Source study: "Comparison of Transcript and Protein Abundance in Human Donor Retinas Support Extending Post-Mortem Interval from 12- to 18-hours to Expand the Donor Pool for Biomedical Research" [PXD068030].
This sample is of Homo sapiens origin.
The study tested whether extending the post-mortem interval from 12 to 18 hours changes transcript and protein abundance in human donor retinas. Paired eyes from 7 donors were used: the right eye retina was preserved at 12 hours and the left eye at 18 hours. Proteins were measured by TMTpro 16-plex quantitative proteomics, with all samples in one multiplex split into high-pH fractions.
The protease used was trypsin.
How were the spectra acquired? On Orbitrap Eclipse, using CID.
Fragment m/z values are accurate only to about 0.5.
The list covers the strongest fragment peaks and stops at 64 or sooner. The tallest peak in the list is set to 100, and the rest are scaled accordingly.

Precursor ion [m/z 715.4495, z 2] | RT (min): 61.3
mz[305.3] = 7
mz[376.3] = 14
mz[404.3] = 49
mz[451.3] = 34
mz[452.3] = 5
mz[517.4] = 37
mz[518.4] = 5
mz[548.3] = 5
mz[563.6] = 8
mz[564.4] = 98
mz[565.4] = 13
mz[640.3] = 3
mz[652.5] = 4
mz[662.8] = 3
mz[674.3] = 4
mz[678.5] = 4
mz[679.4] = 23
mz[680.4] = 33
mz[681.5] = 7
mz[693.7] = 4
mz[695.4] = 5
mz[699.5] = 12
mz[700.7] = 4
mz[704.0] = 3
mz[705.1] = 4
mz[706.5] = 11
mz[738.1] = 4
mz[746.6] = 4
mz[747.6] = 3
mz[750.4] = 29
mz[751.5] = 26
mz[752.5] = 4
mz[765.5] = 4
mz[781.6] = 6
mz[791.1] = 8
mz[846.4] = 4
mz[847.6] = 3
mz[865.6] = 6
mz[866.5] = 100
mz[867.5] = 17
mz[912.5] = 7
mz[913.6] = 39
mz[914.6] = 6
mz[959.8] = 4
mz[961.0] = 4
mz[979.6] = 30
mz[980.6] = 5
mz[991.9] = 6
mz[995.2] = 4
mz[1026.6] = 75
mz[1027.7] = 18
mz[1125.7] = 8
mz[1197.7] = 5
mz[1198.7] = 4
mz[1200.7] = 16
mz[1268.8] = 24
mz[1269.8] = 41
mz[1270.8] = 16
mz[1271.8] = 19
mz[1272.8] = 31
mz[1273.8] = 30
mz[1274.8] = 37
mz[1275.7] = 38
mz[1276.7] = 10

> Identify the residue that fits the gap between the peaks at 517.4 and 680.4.
Gap of 163.0 observed, consistent with residue mass 163.1 for tyrosine (Y).

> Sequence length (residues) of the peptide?
The peptide has 7 residues.

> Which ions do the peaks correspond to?
376.3 → a1+
404.3 → b1+
451.3 → y1+
452.3 → y1+ 13C
517.4 → b2+
518.4 → b2+ 13C
564.4 → y2+
565.4 → y2+ 13C
652.5 → a3+
679.4 → y3+
680.4 → b3+
681.5 → b3+ 13C
706.5 → parent-H2O++
750.4 → y4+
866.5 → b5+
867.5 → b5+ 13C
913.6 → y5+
914.6 → y5+ 13C
979.6 → b6+
980.6 → b6+ 13C
1026.6 → y6+
1027.7 → y6+ 13C

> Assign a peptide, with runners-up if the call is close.
#1 (+304.21)-VLYADIK(+304.21) [99%]

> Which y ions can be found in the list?
y1, y2, y3, y4, y5 and y6.

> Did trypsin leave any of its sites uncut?
None were missed.